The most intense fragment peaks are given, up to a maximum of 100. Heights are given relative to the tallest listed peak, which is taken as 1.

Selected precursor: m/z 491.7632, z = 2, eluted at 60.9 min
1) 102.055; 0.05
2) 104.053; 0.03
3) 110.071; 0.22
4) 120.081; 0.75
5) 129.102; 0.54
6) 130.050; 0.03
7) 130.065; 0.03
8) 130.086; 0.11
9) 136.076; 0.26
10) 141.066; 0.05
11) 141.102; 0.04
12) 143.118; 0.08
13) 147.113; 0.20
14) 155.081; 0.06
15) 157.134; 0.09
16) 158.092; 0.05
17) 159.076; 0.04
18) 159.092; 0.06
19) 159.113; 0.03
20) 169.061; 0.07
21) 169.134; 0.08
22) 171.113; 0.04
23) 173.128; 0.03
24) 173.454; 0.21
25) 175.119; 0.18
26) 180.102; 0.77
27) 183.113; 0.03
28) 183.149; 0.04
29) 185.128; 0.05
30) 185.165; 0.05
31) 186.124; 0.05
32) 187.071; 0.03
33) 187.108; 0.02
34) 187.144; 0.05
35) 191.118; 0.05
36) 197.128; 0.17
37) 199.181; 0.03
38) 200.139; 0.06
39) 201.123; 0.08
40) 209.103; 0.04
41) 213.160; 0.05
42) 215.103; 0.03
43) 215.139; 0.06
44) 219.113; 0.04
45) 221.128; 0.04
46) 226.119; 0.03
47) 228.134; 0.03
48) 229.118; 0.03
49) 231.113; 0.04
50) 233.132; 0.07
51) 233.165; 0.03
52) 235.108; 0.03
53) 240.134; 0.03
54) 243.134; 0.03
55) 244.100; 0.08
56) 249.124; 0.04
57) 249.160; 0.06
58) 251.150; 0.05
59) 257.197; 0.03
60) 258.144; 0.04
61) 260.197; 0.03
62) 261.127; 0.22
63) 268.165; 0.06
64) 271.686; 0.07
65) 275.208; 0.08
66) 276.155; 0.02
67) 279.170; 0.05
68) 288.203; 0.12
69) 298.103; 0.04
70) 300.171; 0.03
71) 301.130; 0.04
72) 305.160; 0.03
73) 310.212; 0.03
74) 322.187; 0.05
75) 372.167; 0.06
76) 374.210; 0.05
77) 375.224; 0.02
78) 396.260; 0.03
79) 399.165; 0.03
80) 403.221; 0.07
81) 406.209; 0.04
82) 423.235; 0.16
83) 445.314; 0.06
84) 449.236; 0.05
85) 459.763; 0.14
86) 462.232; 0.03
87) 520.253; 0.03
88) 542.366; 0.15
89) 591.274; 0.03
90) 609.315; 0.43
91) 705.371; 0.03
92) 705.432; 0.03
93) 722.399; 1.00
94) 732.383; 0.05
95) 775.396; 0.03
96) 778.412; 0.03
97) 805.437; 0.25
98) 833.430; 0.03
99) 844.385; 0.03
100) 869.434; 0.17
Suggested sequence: IM[Oxidation]LWTFR
Est. probability: 0.99
Mass error: +1.3 ppm; Explained intensity: 41%; Backbone bonds with an ion: 6 of 6
Ions assigned:
104.05 → imm. M
120.08 → imm. F
158.09 → y1-NH3
159.09 → imm. W
175.12 → y1
197.13 → b2-CH4SO
233.13 → a2
261.13 → b2
305.16 → y4++
310.21 → b3-CH4SO
322.19 → y2
374.21 → b3
406.21 → y3-NH3
423.24 → y3
459.76 → prec-CH4SO++
609.32 → y4
705.37 → y5-NH3
722.40 → y5
805.44 → y6-CH4SO
869.43 → y6

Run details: The study covers Sulfurospirillum multivorans and Sulfurospirillum cavolei NBRC 109482. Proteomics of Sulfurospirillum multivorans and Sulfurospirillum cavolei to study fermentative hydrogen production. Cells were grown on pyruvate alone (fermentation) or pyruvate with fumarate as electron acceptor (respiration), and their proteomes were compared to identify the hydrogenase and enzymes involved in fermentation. The sample: material: cells; extract: crude extract, short SDS gel cleanup. Peptides were produced with trypsin as the protease. The instrument in this experiment was Orbitrap Fusion; ions were fragmented by HCD.